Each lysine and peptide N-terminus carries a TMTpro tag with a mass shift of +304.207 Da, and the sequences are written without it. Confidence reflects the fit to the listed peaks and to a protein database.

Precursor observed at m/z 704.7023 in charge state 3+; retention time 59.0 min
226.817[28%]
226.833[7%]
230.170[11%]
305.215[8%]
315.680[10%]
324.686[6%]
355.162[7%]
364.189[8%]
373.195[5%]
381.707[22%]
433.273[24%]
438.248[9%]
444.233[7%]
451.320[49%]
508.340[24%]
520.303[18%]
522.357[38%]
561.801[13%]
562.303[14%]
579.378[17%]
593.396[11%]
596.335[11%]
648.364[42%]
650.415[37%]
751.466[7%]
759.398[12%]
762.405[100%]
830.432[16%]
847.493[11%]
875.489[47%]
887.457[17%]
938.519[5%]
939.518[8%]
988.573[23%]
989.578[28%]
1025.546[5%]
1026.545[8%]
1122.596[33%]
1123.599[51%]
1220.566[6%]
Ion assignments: 451.320 -> y1 +K | 508.340 -> y2 +G | 579.378 -> y3 +A | 650.415 -> y4 +A | 433.273 -> b1 +Q | 596.335 -> b2 +Y | 759.398 -> b3 +Y | 830.432 -> b4 +A | 887.457 -> b5 +G | 1220.566 -> b8 +M(ox)AD | 305.215 -> whole tag
Peptide: QYYAGM(ox)ADLEAAGK
Reliability: 0.99
Modified residues: oxidation on M6; Monoisotopic mass: 2111.0854 Da; Species: Bdellovibrio bacteriovorus; Precursor neutral mass: 2111.085 Da; Residues whose order the peaks leave open: M6-D8, L9-E10

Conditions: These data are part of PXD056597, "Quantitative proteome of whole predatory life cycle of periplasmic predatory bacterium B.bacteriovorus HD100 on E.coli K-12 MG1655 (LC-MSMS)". The material is from Bdellovibrio bacteriovorus HD100. Conditions of this sample: strain: HD100 and K-12 MG1655; material: cell pellet; genotype: wild type; medium: Ca/HEPES buffer. Cleaved with trypsin. The instrument used was Orbitrap Fusion Lumos.